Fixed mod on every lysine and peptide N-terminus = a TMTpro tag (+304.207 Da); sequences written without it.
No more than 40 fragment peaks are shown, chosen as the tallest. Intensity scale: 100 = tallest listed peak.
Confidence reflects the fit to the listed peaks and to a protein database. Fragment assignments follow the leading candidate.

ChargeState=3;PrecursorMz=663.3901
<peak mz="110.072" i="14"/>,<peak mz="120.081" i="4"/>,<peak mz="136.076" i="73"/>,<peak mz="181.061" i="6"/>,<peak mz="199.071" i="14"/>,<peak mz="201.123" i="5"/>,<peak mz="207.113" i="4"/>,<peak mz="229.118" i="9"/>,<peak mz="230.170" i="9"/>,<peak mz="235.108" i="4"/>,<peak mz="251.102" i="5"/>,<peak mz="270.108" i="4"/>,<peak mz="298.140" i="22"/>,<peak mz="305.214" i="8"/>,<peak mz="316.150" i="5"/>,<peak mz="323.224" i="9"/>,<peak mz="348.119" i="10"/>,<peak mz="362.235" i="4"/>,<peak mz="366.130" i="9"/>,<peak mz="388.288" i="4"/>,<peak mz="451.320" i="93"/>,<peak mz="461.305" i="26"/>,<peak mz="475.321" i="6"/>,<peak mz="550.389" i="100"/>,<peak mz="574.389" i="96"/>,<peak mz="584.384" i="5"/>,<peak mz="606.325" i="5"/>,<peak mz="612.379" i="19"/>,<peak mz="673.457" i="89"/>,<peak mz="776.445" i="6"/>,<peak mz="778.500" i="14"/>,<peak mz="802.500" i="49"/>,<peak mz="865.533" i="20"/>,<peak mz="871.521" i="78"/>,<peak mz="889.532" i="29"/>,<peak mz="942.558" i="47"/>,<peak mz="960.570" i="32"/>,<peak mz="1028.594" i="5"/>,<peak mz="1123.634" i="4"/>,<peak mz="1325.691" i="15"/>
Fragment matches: 451.32 y1, 550.39 y2, 778.50 y4, 865.53 y5, 1028.59 y6, 362.24 b1, 461.31 b2, 574.39 b3, 673.46 b4, 802.50 b5, 889.53 b6, 960.57 b7, 1123.63 b8, 1325.69 b10, 871.52 b6-H2O, 942.56 b7-H2O, 201.12 int VE-CO, 207.11 int AY-CO, 229.12 int VE, 235.11 int AY, 251.10 int YS, 298.14 int VES-H2O, 316.15 int VES, 348.12 int YSD-H2O, 366.13 int YSD, 136.08 imm. Y, 305.21 intact tag
Top hit: GVIVESAYSDIVK
Certainty: 0.99
Alternative assignments: none
Calculated mass: 1987.1487 Da; Cleavages seen: 12 of 12; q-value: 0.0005; From protein: Serine/threonine-protein phosphatase 2A 56 kDa regulatory subunit alpha isoform (PPP2R5A, Q15172); Location: 113-125; Organism: Homo sapiens; Observed mass: 1987.148 Da; Residues whose order the peaks leave open: none

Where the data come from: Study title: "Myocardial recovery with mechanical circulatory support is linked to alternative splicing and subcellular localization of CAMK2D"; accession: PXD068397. The sample originates from Homo sapiens. Enzymatic digestion was performed using trypsin. The instrument used was Q Exactive HF-X. Note that fragments of known charge are reported as if singly charged.